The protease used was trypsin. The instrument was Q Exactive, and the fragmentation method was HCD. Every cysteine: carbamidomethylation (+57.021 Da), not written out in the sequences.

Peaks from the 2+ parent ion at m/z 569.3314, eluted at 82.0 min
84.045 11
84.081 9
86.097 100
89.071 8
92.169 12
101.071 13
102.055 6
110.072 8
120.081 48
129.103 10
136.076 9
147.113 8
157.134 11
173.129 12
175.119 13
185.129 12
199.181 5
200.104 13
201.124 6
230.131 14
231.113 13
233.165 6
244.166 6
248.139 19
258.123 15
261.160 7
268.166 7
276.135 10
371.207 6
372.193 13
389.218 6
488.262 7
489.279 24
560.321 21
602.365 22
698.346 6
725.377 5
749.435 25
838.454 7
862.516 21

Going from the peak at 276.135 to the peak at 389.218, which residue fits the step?
Subtraction gives 113.083, which matches the residue mass of leucine or isoleucine (L/I) (113.084).

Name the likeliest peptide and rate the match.
QFLFLSINR, probability 99%

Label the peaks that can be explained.
175.119: y1+ +R
489.279: y4+ +SIN
602.365: y5+ +L
749.435: y6+ +F
862.516: y7+ +L
276.135: b2+ +QF
389.218: b3+ +L
258.123: b2-H2O+
371.207: b3-H2O+
372.193: b3-NH3+
101.071: a1+
248.139: a2+
560.321: p-H2O++
173.129: internal LS-CO
201.124: internal LS
233.165: internal FL-CO
261.160: internal FL
84.045: imm. Q-NH3
86.097: imm. L/I
120.081: imm. F

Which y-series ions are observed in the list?
y1, y4, y5, y6 and y7.

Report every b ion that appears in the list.
b2 and b3.

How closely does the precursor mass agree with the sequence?
The theoretical value, m/z 569.3244, yields a relative error of +12.3 ppm.

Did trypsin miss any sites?
No missed sites.